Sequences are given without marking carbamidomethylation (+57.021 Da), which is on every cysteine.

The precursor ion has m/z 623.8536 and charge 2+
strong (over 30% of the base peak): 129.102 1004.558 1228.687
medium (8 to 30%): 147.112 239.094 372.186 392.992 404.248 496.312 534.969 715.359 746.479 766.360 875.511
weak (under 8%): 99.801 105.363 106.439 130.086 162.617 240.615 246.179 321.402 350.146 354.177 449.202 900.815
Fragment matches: 147.112 = y1; 246.179 = y2; 404.248 = y4; 746.479 = y7; 875.511 = y8; 1004.558 = y9; 372.186 = b4; 715.359 = b7; 129.102 = y1-18; 130.086 = y1-17; 354.177 = b4-18
ID: GGKEETIKGTVK
Certainty: almost certain
Theoretical neutral mass: 1245.6929 Da
Error: -0.2 ppm
Bonds covered: 7 of 11
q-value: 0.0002
Protein's organism: Flavobacterium johnsoniae
Order not shown by the fragments: G1-K3, T6-I7, G9-T10

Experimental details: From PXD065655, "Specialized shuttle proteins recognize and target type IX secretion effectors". The biological source of the sample is Flavobacterium johnsoniae. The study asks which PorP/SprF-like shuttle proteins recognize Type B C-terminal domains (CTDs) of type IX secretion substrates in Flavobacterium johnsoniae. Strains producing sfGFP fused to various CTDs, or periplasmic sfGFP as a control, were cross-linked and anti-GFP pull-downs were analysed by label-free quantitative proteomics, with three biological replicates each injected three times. The sample: strain: CJ1827 (streptomycin-resistant derivative of ATCC 17061); material: cell lysate; medium: Casitone Yeast Extract (CYE); extract: anti-GFP co-immunoprecipitation after DSSO cross-linking. The proteins underwent trypsin digestion. Spectra were acquired on Q Exactive Plus. Fragment peaks have been charge-reduced to 1+ wherever their charge could be determined.